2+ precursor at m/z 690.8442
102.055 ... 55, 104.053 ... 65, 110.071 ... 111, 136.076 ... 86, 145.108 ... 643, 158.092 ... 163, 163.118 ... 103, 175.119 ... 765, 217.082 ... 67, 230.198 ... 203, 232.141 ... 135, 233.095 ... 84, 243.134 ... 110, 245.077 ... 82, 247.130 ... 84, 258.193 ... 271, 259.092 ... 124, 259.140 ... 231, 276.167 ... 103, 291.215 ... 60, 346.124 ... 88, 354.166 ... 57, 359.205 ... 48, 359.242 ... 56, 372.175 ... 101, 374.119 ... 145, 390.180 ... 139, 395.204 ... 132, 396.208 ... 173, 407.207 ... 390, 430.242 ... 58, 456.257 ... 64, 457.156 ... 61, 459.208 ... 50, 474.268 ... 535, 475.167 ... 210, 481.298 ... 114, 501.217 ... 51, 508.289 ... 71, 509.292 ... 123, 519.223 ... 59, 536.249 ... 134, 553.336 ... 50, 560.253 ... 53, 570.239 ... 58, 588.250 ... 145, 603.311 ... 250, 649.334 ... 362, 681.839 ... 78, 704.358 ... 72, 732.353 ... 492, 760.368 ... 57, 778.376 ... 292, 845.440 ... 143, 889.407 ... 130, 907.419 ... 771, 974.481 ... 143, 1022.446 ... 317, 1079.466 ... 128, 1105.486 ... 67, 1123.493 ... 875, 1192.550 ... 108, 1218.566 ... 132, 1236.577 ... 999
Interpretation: (+144.10)-LTDEEIEMTR
Match probability: 99%
PTMs: an iTRAQ 4-plex tag on the N-terminus; Chemical formula: C54[13C]3H97N14[15N]O22S; Monoisotopic mass: 1379.6724 Da; Precursor mass error: +1.0 ppm; Cleavages seen: 9 of 9; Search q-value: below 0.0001; Observed mass: 1379.674 Da
Fragment annotation: 1123.493 [y9], 907.419 [y7], 175.119 [y1], 145.108 [whole tag], 474.268 [b3], 732.353 [b5], 407.207 [y3], 649.334 [y5], 1022.446 [y8], 778.376 [y6], 258.193 [b1], 603.311 [b4], 259.140 [y2-NH3], 475.167 [TDEE internal], 230.198 [a1], 158.092 [y1-NH3], 374.119 [DEE internal], 974.481 [b7], 845.440 [b6], 390.180 [y3-NH3], 536.249 [y4], 889.407 [y7-H2O], 259.092 [EE internal], 243.134 [EI internal], 276.167 [y2], 372.175 [EEI internal], 346.124 [TDE internal], 233.095 [MT internal], 245.077 [DE internal], 681.839 [prec-H2O++], 704.358 [a5], 1105.486 [y9-H2O], 217.082 [TD internal], 104.053 [imm. M], 456.257 [b3-H2O], 519.223 [y4-NH3], 760.368 [y6-H2O], 354.166 [EEI-H2O internal], 359.242 [b2], 102.055 [imm. E], 501.217 [EEIE internal]

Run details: Sample source (organism): Mus musculus. Enzymatic digestion was performed using trypsin. The spectra were recorded on Q Exactive.